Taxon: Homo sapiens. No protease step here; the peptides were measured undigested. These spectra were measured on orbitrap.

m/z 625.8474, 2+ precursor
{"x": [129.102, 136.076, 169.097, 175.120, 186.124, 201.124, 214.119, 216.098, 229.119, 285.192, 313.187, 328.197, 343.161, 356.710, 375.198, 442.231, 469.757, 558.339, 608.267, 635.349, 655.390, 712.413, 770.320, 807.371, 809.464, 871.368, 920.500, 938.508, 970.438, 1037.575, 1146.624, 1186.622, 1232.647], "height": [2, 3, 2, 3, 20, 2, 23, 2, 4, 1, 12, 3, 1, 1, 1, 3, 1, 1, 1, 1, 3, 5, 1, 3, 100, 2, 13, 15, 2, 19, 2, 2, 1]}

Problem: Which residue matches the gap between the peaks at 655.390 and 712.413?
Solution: Peak-to-peak difference 57.023; matches glycine (G), residue mass 57.021.

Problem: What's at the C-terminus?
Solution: Arginine, i.e. R.

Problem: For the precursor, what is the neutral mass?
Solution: 1249.680 Da; that is (m/z − 1.00728) times 2.

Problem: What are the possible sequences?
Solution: NVVEPGPPSAKR - 0.99

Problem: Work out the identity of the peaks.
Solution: y8 = 809.464, b2 = 214.119, a2 = 186.124, y10 = 1037.575, y9 = 938.508, y9-H2O = 920.500, b3 = 313.187, y7 = 712.413, internal-VE = 229.119, y6 = 655.390, y1 = 175.120, b4 = 442.231, y6++ = 328.197, internal-VE-CO = 201.124, y5 = 558.339, a3 = 285.192, y9++ = 469.757, y7++ = 356.710

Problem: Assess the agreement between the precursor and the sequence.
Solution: Expected m/z 625.8462; deviation +1.9 ppm.

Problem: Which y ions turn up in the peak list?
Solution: y1, y5, y6, y7, y8, y9 and y10.

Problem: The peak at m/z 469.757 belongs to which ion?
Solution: Peak at m/z 469.757, assigned y9++: the last 9 residues (EPGPPSAKR), charge 2+.